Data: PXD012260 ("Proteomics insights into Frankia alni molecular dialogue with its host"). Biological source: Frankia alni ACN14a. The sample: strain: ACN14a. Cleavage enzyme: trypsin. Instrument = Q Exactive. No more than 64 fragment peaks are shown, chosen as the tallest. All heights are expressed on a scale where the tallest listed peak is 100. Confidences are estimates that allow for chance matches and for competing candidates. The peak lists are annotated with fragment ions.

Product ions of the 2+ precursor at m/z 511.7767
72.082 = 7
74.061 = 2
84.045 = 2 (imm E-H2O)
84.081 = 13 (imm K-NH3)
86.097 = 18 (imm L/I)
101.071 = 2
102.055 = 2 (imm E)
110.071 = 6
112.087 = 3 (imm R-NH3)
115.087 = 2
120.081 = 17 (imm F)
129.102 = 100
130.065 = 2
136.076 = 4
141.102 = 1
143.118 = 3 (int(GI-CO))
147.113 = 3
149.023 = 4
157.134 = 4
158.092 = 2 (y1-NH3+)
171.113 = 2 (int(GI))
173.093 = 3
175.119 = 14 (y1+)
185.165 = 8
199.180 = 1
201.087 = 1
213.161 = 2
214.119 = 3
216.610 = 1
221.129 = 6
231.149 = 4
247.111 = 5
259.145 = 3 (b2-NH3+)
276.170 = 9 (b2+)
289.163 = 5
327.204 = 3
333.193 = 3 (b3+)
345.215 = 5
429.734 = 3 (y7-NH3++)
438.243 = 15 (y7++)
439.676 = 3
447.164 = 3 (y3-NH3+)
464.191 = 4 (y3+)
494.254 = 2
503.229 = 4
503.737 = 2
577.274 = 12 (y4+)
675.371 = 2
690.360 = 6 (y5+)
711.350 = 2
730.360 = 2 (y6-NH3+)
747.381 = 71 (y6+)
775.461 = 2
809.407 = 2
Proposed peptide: FKGIIC[Carbamidomethyl]ER
Probability: 0.99
Close rivals: nothing close
Modified residues: carbamidomethylation on C6
Formula: C45H75N13O12S
Calculated monoisotopic mass: 1021.5379 Da
Precursor error: +0.9 ppm
Share of listed intensity explained: 51%
Protein match: DNA-directed RNA polymerase subunit beta' (rpoC, Q0RRS9)
Protein positions: 70-77
Protein's organism: Frankia alni